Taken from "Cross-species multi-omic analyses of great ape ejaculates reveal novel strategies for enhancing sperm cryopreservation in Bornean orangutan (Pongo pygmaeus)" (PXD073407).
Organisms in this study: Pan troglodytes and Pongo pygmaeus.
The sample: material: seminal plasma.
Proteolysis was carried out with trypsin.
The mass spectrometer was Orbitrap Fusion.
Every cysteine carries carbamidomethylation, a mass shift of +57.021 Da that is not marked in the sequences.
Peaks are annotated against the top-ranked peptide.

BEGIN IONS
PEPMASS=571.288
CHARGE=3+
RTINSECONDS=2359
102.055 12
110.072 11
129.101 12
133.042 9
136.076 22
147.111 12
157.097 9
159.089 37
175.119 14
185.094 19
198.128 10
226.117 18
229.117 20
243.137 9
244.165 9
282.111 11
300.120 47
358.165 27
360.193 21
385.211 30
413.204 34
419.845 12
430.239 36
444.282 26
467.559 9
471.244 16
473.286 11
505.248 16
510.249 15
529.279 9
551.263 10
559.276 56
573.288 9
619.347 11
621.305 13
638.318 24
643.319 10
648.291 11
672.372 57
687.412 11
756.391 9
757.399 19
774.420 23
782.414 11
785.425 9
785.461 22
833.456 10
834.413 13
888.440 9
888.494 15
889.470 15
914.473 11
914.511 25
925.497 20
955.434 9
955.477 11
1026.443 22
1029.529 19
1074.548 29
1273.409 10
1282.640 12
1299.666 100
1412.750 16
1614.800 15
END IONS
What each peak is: 129.101 is y1-H2O | 147.111 is y1 | 157.097 is a2 | 159.089 is imm. W | 185.094 is b2 | 282.111 is b3-H2O | 300.120 is b3 | 385.211 is a4 | 413.204 is b4 | 444.282 is y4 | 510.249 is b5 | 529.279 is y9-NH3++ | 638.318 is b6 | 687.412 is y6 | 757.399 is y7-NH3 | 888.494 is y8 | 1074.548 is y9 | 1282.640 is y11-NH3 | 1299.666 is y11 | 1412.750 is y12 | 1614.800 is y14
Best candidate: PSDIPQWNSDKPSLK (0.99)
Formula: C76H118N20O25; Calculated mass: 1710.8577 Da; Matched intensity: 42%; Order not shown by the fragments: N8-S9, D10-K11, P12-L14